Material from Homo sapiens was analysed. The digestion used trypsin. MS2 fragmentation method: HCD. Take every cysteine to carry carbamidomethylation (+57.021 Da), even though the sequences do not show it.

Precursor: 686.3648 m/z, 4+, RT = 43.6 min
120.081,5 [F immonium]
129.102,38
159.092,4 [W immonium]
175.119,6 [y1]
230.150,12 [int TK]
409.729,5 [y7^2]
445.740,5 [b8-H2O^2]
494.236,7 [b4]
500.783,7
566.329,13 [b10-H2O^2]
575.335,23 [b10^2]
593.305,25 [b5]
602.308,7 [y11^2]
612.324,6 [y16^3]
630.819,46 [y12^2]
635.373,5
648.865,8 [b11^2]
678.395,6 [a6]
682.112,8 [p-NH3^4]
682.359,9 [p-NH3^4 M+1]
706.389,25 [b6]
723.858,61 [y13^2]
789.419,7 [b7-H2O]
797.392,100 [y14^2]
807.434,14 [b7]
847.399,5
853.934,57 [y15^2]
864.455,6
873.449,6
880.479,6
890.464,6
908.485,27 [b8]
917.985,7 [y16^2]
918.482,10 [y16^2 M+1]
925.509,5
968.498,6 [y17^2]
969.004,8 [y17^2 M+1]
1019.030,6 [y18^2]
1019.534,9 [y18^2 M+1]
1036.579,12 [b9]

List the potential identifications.
* RSSYVITTKIFWGGQAETERGLSR (99%)

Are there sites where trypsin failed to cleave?
Missed cleavages: 3; C-terminal to R1, K9 and R20.

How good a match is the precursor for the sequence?
The m/z calculates to 686.3635, so the error is +1.9 ppm.